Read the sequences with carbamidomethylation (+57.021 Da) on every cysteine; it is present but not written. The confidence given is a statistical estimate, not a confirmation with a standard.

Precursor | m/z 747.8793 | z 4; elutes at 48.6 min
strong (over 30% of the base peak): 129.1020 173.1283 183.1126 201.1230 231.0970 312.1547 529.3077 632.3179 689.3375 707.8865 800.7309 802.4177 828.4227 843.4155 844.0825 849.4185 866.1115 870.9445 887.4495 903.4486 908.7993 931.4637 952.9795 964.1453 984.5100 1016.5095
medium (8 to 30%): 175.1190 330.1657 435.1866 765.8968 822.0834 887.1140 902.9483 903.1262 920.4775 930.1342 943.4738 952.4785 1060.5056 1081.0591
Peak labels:
* 175.12 = y1
* 529.31 = y8^2+
* 707.89 = y11^2+
* 902.95 = y14^2+
* 952.48 = y15^2+
* 1016.51 = y16^2+
* 849.42 = y20^3+
* 887.11 = y21^3+
* 930.13 = y22^3+
* 201.12 = b2
* 330.17 = b3
* 870.94 = y14-CH4SO^2+
* 920.48 = y15-CH4SO^2+
* 943.47 = y15-H2O^2+
* 984.51 = y16-CH4SO^2+
* 183.11 = b2-H2O
* 312.15 = b3-H2O
* 173.13 = a2
* 887.45 = y21^3+ isotope
* 952.98 = y15^2+ isotope
Best match: VTELEQEKQVM[Oxidation]QDELDRKEEQVLR 90%
Molecular formula: C124H210N36O47S | Calculated mass: 2987.4870 Da | Precursor error: +0.4 ppm | Backbone bonds with an ion: 9 of 23 | Measured neutral mass: 2987.488 Da | Stretches of unproven order: V1-T2, E5-K8, M11-D13, E14-D16, R17-L23

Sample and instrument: Source species: Homo sapiens. Sample details: clinical group: histologically normal; time: adult; material: frontal cortex; extract: basic reversed-phase peptide fractionation; method: basic reversed-phase fractionation, LTQ Orbitrap Elite; fraction: 10. Proteolysis was carried out with trypsin. Fragmentation was done with HCD.